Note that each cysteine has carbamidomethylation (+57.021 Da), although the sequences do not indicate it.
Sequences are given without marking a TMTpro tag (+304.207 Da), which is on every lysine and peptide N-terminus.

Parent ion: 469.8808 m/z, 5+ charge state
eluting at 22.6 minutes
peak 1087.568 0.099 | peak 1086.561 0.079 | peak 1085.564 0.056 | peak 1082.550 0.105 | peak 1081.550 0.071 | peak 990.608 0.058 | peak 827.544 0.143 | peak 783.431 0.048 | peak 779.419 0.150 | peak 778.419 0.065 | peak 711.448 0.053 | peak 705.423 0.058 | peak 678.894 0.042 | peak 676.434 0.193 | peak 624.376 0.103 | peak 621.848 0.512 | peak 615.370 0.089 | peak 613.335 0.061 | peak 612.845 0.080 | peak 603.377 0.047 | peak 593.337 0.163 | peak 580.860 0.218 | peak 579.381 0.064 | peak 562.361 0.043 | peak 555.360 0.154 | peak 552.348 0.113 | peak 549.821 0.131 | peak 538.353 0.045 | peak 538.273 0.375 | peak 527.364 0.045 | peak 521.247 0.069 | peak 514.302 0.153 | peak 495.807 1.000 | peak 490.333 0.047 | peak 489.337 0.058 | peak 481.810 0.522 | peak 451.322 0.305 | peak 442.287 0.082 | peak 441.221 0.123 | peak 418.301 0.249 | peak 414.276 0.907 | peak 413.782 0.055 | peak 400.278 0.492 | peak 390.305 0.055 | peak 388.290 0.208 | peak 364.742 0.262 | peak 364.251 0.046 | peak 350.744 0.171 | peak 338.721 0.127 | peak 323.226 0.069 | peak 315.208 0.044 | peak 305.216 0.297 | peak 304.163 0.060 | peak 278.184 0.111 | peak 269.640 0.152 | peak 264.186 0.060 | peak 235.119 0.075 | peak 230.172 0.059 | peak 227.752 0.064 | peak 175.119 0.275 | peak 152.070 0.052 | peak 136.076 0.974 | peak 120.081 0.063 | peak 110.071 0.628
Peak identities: y1 +R = 175.12 | y2 +E = 304.16 | y3 +H = 441.22 | y4 +P = 538.27 | y4^2 = 269.64 | y6^2 +GK = 514.30 | y7^2 +A = 549.82 | y8^2 +S = 593.34 | y9^2 +G = 621.85 | b3^2 +RPA = 315.21 | b4^2 +V = 364.74 | b5 +V = 827.54 | b5^2 = 414.28 | b6 +Y = 990.61 | b6^2 = 495.81 | b7^2 +I = 552.35 | b8^2 +G = 580.86 | b9^2 +S = 624.38 | b12^3 +AGK = 603.38 | y4-NH3 = 521.25 | y9-H2O^2 = 612.85 | y9-NH3^2 = 613.34 | b4-NH3 = 711.45 | b9-H2O^2 = 615.37 | int. PH = 235.12 | int. GK = 490.33 | immonium H = 110.07 | immonium Y = 136.08 | intact tag = 305.22
Candidates:
#1 RPAVVYIGSAGKPHER (0.99)
Formula: C93[13C]14H175N27[15N]4O27
Calculated mass: 2344.3625 Da
Error: +2.2 ppm
Explained intensity: 63%
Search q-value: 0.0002
From protein: Probable ATP-dependent RNA helicase DDX23 (DDX23, Q9BUQ8)
Species: Homo sapiens
Neutral mass: 2344.368 Da
Residues the ladder does not order: R1-A3, G11-K12

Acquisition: This sample is of Homo sapiens origin. Sample conditions: material: cells. Protein digestion was performed with trypsin. Fragmentation mode: HCD.